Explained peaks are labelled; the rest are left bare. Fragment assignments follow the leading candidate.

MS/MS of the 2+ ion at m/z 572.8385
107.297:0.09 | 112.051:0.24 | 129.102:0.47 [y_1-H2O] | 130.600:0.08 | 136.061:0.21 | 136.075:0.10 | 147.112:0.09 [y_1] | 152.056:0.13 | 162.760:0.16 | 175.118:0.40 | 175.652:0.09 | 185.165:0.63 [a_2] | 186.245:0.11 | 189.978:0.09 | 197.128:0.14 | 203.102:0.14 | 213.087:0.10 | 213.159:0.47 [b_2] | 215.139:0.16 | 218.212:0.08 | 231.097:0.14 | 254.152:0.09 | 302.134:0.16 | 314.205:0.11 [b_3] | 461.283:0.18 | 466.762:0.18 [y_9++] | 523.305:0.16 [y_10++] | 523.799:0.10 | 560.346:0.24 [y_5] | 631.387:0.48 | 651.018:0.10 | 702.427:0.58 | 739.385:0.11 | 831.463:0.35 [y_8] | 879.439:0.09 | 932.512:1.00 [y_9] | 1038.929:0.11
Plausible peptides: {"VLTVGDRTGVK": "near certain"}
Modified residues: none
Elemental formula: C49H89N15O16
Calculated monoisotopic mass: 1143.6612 Da
Explained intensity: 45%
Protein: TATA box-binding protein-associated factor RNA polymerase I subunit C (TAF1C, Q15572)
Species: Homo sapiens
Precursor neutral mass: 1143.662 Da
Order taken from the database: V4-D6, R7-V10

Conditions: Sample origin: Homo sapiens. The sample: treatment: untreated. Protein cleavage by trypsin. The fragmentation method was HCD, and the measurements were made on Orbitrap Exploris 240.